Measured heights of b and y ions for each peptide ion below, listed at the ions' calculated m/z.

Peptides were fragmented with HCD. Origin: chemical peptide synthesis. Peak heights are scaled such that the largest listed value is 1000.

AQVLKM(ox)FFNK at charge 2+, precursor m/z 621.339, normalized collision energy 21
200.103=1000 [b2]
521.791=673 [y8²⁺]
299.171=654 [b3]
943.507=469 [y7]
1042.575=456 [y8]
261.156=344 [y2]
830.423=328 [y6]
147.113=241 [y1]
702.328=223 [y5]
412.255=210 [b4]
585.821=200 [y9²⁺]
981.523=165 [b8]
1095.566=163 [b9]
408.224=109 [y3]
555.293=92 [y4]
834.454=87 [b7]
472.257=67 [y7²⁺]
687.386=55 [b6]
548.286=53 [b9²⁺]
540.350=19 [b5]

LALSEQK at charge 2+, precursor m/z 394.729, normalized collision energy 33
604.330=1000 [y5]
675.367=885 [y6]
491.246=800 [y4]
185.128=664 [b2]
275.171=461 [y2]
147.113=417 [y1]
404.214=122 [y3]
302.669=46 [y5²⁺]
246.127=31 [y4²⁺]

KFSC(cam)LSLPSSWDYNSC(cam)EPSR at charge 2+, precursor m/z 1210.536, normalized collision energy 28
836.433=1000 [b7]
1584.638=623 [y13]
1012.415=316 [y8]
359.204=229 [y3]
636.317=208 [b5]
723.349=176 [b6]
1408.657=100 [b12]
1127.442=87 [y9]
849.352=77 [y7]
849.365=77 [y14²⁺]
1020.518=66 [b9]
1313.521=36 [y10]
1293.630=36 [b11]
735.309=34 [y6]
1107.550=31 [b10]
933.486=29 [b8]
1697.722=28 [y14]
488.246=27 [y4]
1487.586=26 [y12]
523.233=25 [b4]
175.119=16 [y1]

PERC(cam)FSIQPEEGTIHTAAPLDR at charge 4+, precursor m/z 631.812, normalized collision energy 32
753.881=1000 [y14²⁺]
389.171=373 [b6²⁺]
890.419=310 [b7]
777.335=284 [b6]
743.405=253 [y7]
175.119=220 [y1]
509.742=219 [b8²⁺]
880.464=211 [y8]
500.283=190 [y4]
642.357=170 [y6]
891.417=153 [b15²⁺]
640.833=145 [y12²⁺]
1018.477=132 [b8]
571.320=127 [y5]
227.103=115 [b2]
502.923=114 [y14³⁺]
705.355=104 [y13²⁺]
576.312=103 [y11²⁺]
445.713=103 [b7²⁺]
440.735=102 [y8²⁺]
345.655=55 [b5²⁺]
690.303=55 [b5]
383.204=42 [b3]
993.548=40 [y9]
558.269=24 [b9²⁺]
1151.617=23 [y11]
250.645=19 [y4²⁺]
543.234=14 [b4]
272.121=12 [b4²⁺]
403.230=12 [y3]

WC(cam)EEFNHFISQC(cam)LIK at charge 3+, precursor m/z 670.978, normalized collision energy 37
147.113=1000 [y1]
748.402=873 [y6]
861.486=747 [y7]
260.197=647 [y2]
1008.555=568 [y8]
533.312=424 [y4]
373.281=248 [y3]
347.117=247 [b2]
573.310=191 [y9²⁺]
1145.614=155 [y9]
661.370=143 [y5]
1259.656=72 [y10]
912.924=67 [y14²⁺]
476.160=65 [b3]
502.190=56 [b7²⁺]
768.387=55 [y12²⁺]
703.866=53 [y11²⁺]
832.909=51 [y13²⁺]
605.202=34 [b4]
1406.725=31 [y11]
752.271=30 [b5]
632.266=23 [b9²⁺]
1535.767=23 [y12]

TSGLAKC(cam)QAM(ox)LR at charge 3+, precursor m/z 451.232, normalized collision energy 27
582.305=1000 [y10²⁺]
625.821=507 [y11²⁺]
497.252=331 [y8²⁺]
189.087=204 [b2]
794.365=189 [y6]
461.733=147 [y7²⁺]
553.794=134 [y9²⁺]
634.334=73 [y5]
506.276=69 [y4]
435.238=42 [y3]
246.108=37 [b3]
922.460=37 [y7]
993.497=28 [y8]
175.119=26 [y1]
288.203=22 [y2]
430.230=19 [b5]
397.686=17 [y6²⁺]
359.193=10 [b4]
253.641=5 [y4²⁺]
218.123=2 [y3²⁺]

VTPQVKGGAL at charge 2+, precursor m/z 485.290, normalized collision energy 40
445.277=1000 [y5]
544.345=793 [y6]
385.232=584 [y8²⁺]
132.102=384 [y1]
201.123=331 [b2]
672.404=324 [y7]
769.457=250 [y8]
203.139=117 [y2]
317.182=41 [y4]
426.235=21 [b4]
435.756=12 [y9²⁺]
870.504=9 [y9]

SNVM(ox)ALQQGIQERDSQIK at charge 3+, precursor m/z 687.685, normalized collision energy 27
807.434=1000 [y14²⁺]
880.952=994 [y15²⁺]
202.082=542 [b2]
771.915=532 [y13²⁺]
715.373=436 [y12²⁺]
930.486=331 [y16²⁺]
651.344=240 [y11²⁺]
301.151=240 [b3]
587.315=156 [y10²⁺]
448.186=132 [b4]
519.223=101 [b5]
632.307=53 [b6]
502.262=52 [y8²⁺]
475.287=49 [y4]
147.113=36 [y1]
558.804=26 [y9²⁺]
760.366=12 [b7]
888.424=12 [b8]
260.197=11 [y2]
1173.622=10 [y10]
1003.517=8 [y8]
590.314=8 [y5]